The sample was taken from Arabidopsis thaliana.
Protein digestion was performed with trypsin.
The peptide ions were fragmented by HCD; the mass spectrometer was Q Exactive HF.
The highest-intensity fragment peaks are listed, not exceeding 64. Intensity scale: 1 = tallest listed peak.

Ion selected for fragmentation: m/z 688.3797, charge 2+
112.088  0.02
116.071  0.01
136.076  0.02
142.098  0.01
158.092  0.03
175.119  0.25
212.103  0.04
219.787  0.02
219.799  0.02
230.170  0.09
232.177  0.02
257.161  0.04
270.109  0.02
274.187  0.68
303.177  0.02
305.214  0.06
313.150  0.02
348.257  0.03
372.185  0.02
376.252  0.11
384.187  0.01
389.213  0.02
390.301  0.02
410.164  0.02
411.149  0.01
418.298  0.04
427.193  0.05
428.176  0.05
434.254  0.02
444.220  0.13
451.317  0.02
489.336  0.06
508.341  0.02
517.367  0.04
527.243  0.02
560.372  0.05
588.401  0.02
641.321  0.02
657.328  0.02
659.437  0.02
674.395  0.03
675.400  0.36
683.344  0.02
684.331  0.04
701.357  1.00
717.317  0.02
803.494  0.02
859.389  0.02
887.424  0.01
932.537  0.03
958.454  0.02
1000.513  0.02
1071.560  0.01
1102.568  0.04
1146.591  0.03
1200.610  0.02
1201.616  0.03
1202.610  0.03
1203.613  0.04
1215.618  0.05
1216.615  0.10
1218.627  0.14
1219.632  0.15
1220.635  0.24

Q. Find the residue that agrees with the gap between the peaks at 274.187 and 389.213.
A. Between the peaks lies a gap of 115.026, matching aspartate (D), for which the residue mass is 115.027.

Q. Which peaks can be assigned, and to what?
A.
701.36: y(6)
274.19: y(2)
675.40: b(4)
175.12: y(1)
376.25: b(1)
305.21: cleaved tag
489.34: b(2)
428.18: int. DPNT
560.37: b(3)
684.33: y(6)-NH3
257.16: y(2)-NH3
1102.57: b(8)
212.10: int. PN
348.26: a(1)
158.09: y(1)-NH3
683.34: y(6)-H2O
1000.51: y(9)
313.15: int. PNT
112.09: imm. R-NH3
389.21: y(3)
372.19: y(3)-NH3
527.24: int. PNTDV
887.42: y(8)

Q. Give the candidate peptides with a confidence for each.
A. [+304.2071]-ALADPNTDVR - secure
Likely interfering peptide: [+304.2071]-LVAASGEPGDR (2+), giving y(4) 444.22, b(2) 517.37, b(3) 588.40, b(4) 659.44, y(7) 717.32, b(6) 803.49, y(9) 859.39, b(7) 932.54, y(10) 958.45